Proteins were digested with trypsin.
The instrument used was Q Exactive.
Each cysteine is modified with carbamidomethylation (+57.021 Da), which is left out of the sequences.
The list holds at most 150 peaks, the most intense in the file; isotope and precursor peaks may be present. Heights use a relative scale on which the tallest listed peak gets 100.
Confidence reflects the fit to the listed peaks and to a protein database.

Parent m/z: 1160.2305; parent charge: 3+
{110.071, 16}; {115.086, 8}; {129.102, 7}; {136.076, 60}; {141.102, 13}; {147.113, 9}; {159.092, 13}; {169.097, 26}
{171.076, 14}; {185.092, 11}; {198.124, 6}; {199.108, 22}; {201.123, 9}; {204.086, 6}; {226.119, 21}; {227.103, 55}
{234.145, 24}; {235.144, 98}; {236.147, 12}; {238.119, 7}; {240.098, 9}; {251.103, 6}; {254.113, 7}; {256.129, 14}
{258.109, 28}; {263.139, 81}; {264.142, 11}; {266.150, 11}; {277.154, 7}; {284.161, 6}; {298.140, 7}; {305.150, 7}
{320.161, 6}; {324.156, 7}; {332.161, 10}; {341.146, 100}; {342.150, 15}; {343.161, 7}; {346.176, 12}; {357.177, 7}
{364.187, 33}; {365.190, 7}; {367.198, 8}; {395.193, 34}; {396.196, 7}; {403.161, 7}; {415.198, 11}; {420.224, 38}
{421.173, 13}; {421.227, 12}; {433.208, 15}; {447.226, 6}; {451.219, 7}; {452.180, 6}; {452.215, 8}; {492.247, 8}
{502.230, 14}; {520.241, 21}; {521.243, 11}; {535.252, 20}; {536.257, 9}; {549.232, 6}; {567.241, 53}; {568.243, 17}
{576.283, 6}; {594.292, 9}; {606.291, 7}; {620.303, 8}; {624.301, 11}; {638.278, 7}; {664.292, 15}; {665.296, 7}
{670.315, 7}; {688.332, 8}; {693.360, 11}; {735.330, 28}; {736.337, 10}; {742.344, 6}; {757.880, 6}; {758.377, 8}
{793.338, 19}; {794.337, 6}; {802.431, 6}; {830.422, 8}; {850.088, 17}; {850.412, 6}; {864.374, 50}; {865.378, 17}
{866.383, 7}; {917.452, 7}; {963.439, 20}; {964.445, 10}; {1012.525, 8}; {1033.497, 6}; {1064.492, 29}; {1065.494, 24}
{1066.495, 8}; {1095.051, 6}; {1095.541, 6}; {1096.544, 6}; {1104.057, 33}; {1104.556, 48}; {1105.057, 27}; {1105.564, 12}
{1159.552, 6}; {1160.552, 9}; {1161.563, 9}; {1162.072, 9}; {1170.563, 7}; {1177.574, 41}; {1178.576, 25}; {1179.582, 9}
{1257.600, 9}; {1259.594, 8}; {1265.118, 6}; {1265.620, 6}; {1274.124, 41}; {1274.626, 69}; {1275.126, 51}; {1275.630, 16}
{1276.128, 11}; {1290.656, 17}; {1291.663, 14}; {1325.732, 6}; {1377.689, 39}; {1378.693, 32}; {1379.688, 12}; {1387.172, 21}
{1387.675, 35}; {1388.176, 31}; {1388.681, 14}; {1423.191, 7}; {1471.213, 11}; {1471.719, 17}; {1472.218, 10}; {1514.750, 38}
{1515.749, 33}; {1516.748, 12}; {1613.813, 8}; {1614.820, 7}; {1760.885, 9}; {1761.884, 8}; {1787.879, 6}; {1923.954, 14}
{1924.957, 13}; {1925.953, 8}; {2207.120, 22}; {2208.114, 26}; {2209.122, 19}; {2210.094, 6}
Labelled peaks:
147.113 y1
234.145 y2
420.224 y3
535.252 y4
664.292 y5
793.338 y6
864.374 y7
963.439 y8
1064.492 y9
1177.574 y10
1290.656 y11
1377.689 y12
1514.750 y13
757.880 y13^2+
1613.813 y14
1760.885 y15
1923.954 y16
2207.120 y19
1104.057 y19^2+
1274.124 y22^2+
1387.172 y24^2+
1471.213 y26^2+
263.139 b2
364.187 b3
451.219 b4
129.102 y1-H2O
1095.051 y19-H2O^2+
1265.118 y22-H2O^2+
346.176 b3-H2O
433.208 b4-H2O
520.241 b5-H2O
688.332 b7-H2O
235.144 a2
141.102 internal-PA-CO
169.097 internal-PA
185.092 internal-SP
198.124 internal-PQ-CO
199.108 internal-PE-CO
201.123 internal-VT
226.119 internal-PQ
227.103 internal-PE
238.119 internal-SPA-H2O
256.129 internal-SPA
266.150 internal-PAP
284.161 internal-PSV
298.140 internal-APE
324.156 internal-PEP
341.146 internal-PQD
343.161 internal-SSPA
395.193 internal-PAPE
447.226 internal-PSVY
452.215 internal-PEPQ
492.247 internal-PAPEP
567.241 internal-PEPQD
594.292 internal-PSVYF
620.303 internal-PAPEPQ
624.301 internal-PQDPSV
693.360 internal-PSVYFV
110.071 imm H
136.076 imm Y
159.092 imm W
236.147 a2 iso1
264.142 b2 iso1
342.150 internal-PQD iso1
365.190 b3 iso1
396.196 internal-PAPE iso1
421.227 y3 iso1
521.243 b5-H2O iso1
536.257 y4 iso1
568.243 internal-PEPQD iso1
665.296 y5 iso1
758.377 y13^2+ iso1
794.337 y6 iso1
865.378 y7 iso1
866.383 y7 iso2
964.445 y8 iso1
1065.494 y9 iso1
1066.495 y9 iso2
1104.556 y19^2+ iso1
1105.057 y19^2+ iso2
1105.564 y19^2+ iso3
1178.576 y10 iso1
1179.582 y10 iso2
1265.620 y22-H2O^2+ iso1
1274.626 y22^2+ iso1
1275.126 y22^2+ iso2
1275.630 y22^2+ iso3
1291.663 y11 iso1
1378.693 y12 iso1
1379.688 y12 iso2
1387.675 y24^2+ iso1
1388.176 y24^2+ iso2
1388.681 y24^2+ iso3
1471.719 y26^2+ iso1
1472.218 y26^2+ iso2
1515.749 y13 iso1
1516.748 y13 iso2
1614.820 y14 iso1
1761.884 y15 iso1
1924.957 y16 iso1
1925.953 y16 iso2
2208.114 y19 iso1
2209.122 y19 iso2
Top hit: YVTSSPAPEPQDPSVYFVHSILTVAEEDWSK (99%)
Share of listed intensity explained: 84% | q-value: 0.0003